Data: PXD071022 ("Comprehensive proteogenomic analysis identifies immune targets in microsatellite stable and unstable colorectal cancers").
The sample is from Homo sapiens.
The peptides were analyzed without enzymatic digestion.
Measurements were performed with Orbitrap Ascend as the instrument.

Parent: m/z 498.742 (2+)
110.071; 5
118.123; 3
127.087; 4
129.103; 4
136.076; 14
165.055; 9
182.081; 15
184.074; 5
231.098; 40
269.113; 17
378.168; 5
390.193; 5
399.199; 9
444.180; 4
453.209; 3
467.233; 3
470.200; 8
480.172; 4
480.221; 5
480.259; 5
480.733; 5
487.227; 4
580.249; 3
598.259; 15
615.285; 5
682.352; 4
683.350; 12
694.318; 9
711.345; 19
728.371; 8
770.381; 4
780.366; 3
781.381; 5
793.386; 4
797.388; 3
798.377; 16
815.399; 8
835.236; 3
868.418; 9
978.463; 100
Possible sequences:
  QSDRQLSY - 99%
Modified residues: none; Calculated monoisotopic mass: 995.4672 Da; Intensity explained: 38%; Bond coverage: 6 of 7; From protein: 3'-5' exoribonuclease HELZ2 (HELZ2, Q9BYK8); Location: 1698-1705; Precursor neutral mass: 995.469 Da; Stretches of unproven order: D3-R4
Matched peaks: imm Y (136.076), y1 (182.081), y2 (269.113), b7-18(2+) (399.199), b4-17 (470.200), b4 (487.227), b5-17 (598.259), b5 (615.285), b6-17 (711.345), b6 (728.371), y6 (781.381), b7-18 (797.388), b7-17 (798.377), b7 (815.399), y7 (868.418)